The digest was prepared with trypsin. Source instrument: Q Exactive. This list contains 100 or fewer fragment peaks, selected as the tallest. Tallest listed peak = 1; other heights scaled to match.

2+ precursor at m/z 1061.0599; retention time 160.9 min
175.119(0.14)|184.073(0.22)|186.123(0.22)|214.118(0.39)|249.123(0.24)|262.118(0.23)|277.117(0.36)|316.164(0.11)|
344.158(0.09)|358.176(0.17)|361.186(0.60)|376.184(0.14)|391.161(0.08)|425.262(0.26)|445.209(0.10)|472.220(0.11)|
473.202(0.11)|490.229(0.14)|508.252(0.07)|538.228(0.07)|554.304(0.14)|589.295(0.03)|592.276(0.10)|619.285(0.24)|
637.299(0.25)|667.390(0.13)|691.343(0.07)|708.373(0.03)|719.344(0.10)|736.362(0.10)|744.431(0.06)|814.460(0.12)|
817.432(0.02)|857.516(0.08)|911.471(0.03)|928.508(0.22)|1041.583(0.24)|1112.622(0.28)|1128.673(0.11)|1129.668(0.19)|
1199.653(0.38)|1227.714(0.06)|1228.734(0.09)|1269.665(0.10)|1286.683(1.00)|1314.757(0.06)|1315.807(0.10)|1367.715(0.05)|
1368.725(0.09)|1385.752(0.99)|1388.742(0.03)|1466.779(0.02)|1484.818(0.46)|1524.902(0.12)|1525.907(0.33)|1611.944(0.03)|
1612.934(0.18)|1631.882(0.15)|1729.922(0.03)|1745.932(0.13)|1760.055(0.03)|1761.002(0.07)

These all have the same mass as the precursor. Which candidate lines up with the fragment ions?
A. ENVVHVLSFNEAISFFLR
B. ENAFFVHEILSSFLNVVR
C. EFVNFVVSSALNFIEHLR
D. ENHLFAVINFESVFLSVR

Best fit: C

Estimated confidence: 99%
Peaks accounted for: 175.119 -> y1, 186.123 -> int VN-28, 214.118 -> int VN, 249.123 -> a2, 262.118 -> int NF, 277.117 -> b2, 358.176 -> b3-18, 361.186 -> int FVN, 376.184 -> b3, 425.262 -> y3, 472.220 -> b4-18, 473.202 -> b4-17, 490.229 -> b4, 508.252 -> int FVNF, 554.304 -> y4, 619.285 -> b5-18, 637.299 -> b5, 667.390 -> y5, 708.373 -> a6, 719.344 -> b6-17, 736.362 -> b6, 814.460 -> y6, 817.432 -> b7-18, 911.471 -> y7-17, 928.508 -> y7, 1041.583 -> y8, 1112.622 -> y9, 1199.653 -> y10, 1269.665 -> y11-17, 1286.683 -> y11, 1368.725 -> y12-17, 1385.752 -> y12, 1484.818 -> y13, 1631.882 -> y14, 1745.932 -> y15